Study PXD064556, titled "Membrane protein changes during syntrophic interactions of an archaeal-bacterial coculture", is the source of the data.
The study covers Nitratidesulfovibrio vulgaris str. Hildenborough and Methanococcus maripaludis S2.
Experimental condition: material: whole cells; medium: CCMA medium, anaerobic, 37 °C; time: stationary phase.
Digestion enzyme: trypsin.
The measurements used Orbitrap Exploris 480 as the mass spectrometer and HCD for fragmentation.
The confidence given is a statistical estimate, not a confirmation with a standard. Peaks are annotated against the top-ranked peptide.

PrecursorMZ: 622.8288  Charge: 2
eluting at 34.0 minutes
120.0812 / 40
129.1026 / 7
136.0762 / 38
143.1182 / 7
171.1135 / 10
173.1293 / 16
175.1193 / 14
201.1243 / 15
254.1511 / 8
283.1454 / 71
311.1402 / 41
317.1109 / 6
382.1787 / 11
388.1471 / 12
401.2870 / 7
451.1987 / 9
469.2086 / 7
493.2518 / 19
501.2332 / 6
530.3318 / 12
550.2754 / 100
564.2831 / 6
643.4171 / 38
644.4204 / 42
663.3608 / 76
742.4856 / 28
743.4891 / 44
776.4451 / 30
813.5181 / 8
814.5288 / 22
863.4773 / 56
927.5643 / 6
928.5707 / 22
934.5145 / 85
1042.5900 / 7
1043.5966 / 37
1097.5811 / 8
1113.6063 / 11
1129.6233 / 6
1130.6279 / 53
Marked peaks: 175.1193 -> y1 +R, 493.2518 -> y5, 550.2754 -> y6 +G, 663.3608 -> y7 +I, 776.4451 -> y8 +L, 863.4773 -> y9 +S, 934.5145 -> y10 +A, 1097.5811 -> y11 +Y, 311.1402 -> b2 +FY, 382.1787 -> b3 +A, 469.2086 -> b4 +S, 451.1987 -> b4-H2O, 564.2831 -> b5-H2O, 283.1454 -> a2, 143.1182 -> IG-CO internal, 171.1135 -> IG internal, 120.0812 -> Imm-F, 136.0762 -> Imm-Y
Proposed peptide: FYASLIGGGFGR
Reliability: 0.99
Elemental formula: C59H85N15O15
Calculated mass: 1243.6350 Da
Share of listed intensity explained: 60%
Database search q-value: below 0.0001
Taxon: Nitratidesulfovibrio vulgaris
Precursor neutral mass: 1243.643 Da
Apparently also in the isolation window: ISDNAVLEIIR/2 at m/z 621.86, with 201.1243 -> b2, 401.2870 -> y3, 501.2332 -> b5, 530.3318 -> y4, 643.4171 -> y5, 742.4856 -> y6, 813.5181 -> y7, 927.5643 -> y8, 1042.5900 -> y9, 1129.6233 -> y10